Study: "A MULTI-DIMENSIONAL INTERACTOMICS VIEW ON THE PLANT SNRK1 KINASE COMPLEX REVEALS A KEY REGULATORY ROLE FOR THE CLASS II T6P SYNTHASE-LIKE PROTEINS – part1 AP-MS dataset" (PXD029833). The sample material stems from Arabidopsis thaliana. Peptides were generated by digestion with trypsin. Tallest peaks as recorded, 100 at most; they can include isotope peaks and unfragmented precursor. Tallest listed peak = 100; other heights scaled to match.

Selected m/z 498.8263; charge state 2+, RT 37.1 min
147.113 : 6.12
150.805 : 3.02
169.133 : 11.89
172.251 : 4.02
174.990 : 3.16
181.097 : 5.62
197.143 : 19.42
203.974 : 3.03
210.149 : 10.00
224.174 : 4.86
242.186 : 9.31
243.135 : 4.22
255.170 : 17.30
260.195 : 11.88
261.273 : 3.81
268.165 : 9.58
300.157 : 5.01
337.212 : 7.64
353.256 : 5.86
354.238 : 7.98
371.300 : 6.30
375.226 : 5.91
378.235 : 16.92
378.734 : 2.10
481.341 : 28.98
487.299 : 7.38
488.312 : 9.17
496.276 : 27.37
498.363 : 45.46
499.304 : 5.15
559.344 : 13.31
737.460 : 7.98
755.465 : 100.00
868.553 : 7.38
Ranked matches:
#1 KIPVALDLK	99%
Modifications: none; Precursor error: +0.1 ppm; Intensity explained: 54%; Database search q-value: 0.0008
Annotation: y1 = 147.113 | b2-H2O = 224.174 | b2 = 242.186 | y2 = 260.195 | int(PVA) = 268.165 | int(ALD) = 300.157 | y3 = 375.226 | y7++ = 378.235 | y7++ iso1 = 378.734 | y4 = 488.312 | int(PVALD) = 496.276 | y5 = 559.344 | b7 = 737.460 | y7 = 755.465 | y8 = 868.553